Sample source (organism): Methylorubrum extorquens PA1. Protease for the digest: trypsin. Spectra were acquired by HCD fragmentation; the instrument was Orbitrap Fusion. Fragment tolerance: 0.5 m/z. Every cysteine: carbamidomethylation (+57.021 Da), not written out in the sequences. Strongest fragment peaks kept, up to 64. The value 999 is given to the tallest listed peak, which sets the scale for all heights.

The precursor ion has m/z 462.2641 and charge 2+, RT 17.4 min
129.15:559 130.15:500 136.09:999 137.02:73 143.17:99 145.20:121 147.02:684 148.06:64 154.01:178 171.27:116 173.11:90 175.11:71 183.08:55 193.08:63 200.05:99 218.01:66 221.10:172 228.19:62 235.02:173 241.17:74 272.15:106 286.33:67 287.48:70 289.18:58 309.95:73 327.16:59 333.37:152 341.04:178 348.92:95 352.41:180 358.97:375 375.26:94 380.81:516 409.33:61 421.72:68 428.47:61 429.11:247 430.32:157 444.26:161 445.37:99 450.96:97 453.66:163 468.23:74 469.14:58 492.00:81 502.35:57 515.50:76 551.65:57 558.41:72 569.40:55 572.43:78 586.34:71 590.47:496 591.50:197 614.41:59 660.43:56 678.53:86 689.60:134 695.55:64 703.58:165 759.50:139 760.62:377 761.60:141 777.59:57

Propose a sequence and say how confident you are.
YGIKESVK
Match confidence: confident, 99%

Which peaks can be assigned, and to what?
ion	m/z
y1-H2O	129.15
b2	221.10
y3	333.37
y6++	352.41
y7++	380.81
prec-H2O++	453.66
y5-H2O	572.43
y5	590.47
b6-H2O	660.43
b6	678.53
y6	703.58
b7-H2O	759.50
y7	760.62
y7 isotope	761.60
b7	777.59

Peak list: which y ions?
y3, y5, y6 and y7.

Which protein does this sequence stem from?
Probable periplasmic serine endoprotease DegP-like (KEC54_14970, A0AAX3W8X0), residues 431 to 438; the same sequence is also encoded elsewhere (other genes: 2).

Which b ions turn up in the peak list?
b2, b6 and b7.

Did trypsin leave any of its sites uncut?
It contains 1, located after K4.